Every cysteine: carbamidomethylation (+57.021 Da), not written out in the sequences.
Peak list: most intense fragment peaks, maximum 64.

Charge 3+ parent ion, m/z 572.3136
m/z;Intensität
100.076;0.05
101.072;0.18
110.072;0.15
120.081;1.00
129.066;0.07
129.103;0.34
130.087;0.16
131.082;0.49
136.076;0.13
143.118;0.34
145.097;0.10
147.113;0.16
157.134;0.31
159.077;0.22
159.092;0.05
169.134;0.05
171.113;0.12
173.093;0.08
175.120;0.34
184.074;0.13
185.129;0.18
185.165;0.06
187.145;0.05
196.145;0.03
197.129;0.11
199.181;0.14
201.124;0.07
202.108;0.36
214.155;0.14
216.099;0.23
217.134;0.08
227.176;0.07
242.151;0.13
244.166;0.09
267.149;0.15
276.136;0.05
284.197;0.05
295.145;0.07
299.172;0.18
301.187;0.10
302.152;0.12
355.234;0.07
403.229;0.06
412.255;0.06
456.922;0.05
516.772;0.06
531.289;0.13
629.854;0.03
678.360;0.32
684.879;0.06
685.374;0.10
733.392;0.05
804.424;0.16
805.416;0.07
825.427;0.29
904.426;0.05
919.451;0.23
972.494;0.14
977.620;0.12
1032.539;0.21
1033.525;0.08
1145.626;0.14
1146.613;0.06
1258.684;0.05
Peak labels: y_1+ (147.113), y_6+ (733.392), y_7+ (804.424), y_8+ (919.451), y_9+ (1032.539), y_9++ (516.772), y_10+ (1145.626), y_11++ (629.854), b_2+ (159.077), b_3+ (216.099), y_1-H2O+ (129.103), y_1-NH3+ (130.087), y_3-H2O+ (301.187), y_12-H2O++ (684.879), y_12-NH3++ (685.374), a_2+ (131.082), AGI internal (242.151), GIQ internal (299.172), IQL internal (355.234), GIQL internal (412.255), immonium Q (101.072)
Peptide candidates:
* SAGIQLLLDAEREATK: 0.99
Chemical formula: C73H127N21O26 | Precursor mass error: -4.2 ppm | Neutral mass: 1713.919 Da | Residues whose order the peaks leave open: S1-A2, I4-Q5, E11-T15

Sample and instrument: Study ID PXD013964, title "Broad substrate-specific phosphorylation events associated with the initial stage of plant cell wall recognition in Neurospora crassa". Sample organism: Neurospora crassa. Sample conditions: strain: FGSC 2489; genotype: wild type; medium: Vogel's salts, pre-grown on 2% sucrose; treatment: D-xylose; dose: 2 mM; time: 2 minute. Digestion protease: trypsin. Acquisition instrument: Q Exactive.